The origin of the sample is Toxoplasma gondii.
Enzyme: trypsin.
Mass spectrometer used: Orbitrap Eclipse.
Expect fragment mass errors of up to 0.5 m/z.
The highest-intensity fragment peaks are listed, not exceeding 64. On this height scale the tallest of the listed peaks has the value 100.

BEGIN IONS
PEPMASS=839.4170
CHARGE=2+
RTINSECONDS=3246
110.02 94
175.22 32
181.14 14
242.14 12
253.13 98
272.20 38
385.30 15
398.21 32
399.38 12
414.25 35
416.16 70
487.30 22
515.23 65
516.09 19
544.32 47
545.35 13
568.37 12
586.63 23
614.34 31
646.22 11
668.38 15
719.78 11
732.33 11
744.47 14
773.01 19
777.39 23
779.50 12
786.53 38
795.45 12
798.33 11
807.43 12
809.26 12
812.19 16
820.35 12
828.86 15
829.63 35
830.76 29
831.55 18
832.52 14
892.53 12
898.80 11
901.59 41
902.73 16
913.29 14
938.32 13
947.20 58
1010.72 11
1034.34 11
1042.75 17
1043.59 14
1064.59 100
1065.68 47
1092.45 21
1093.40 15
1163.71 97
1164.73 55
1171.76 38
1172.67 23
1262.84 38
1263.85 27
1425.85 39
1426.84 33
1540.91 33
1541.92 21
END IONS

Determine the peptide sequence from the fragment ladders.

At charge 2+, a precursor m/z of 839.4170 gives a neutral mass of 1676.819 Da.

Stepping through the y ions from the C-terminus, beginning from water plus a proton (19.018):
y1 175.22: +156.20 = R
y2 272.20: +96.98 = P
y3 385.30: +113.10 = L/I
y? 786.53: +401.23 = an unread stretch
y? 901.59: +115.06 = D
y? 1064.59: +163.00 = Y
y? 1163.71: +99.12 = V
y? 1262.84: +99.13 = V
y? 1425.85: +163.01 = Y
y? 1540.91: +115.06 = D
MH+ - last y ion: 136.92 = H

Take a proton (1.007) as the start and read the b series from the N-terminus:
b2 253.13: +252.12 = tentatively D + H, order unknown
b3 416.16: +163.03 = Y
b4 515.23: +99.07 = V
b5 614.34: +99.11 = V
b6 777.39: +163.05 = Y
b7 892.53: +115.14 = D

Putting the steps together: HDYVVYD<401.23>LPR. This is not a full sequence. I and L are not distinguished.

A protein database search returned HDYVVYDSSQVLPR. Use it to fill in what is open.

SSQV accounts for the 401.23 gap (calc. 401.191).
Peptide mass: 1676.816 Da (calculated).

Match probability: 0.99
Peak labels: 175.22 = y1 | 253.13 = b2 | 272.20 = y2 | 385.30 = y3 | 398.21 = b3-H2O | 399.38 = b3-H2O 13C | 416.16 = b3 | 487.30 = a4 | 515.23 = b4 | 516.09 = b4 13C | 614.34 = b5 | 777.39 = b6 | 786.53 = y7 | 892.53 = b7 | 901.59 = y8 | 902.73 = y8 13C | 1064.59 = y9 | 1065.68 = y9 13C | 1163.71 = y10 | 1164.73 = y10 13C | 1262.84 = y11 | 1263.85 = y11 13C | 1425.85 = y12 | 1426.84 = y12 13C | 1540.91 = y13 | 1541.92 = y13 13C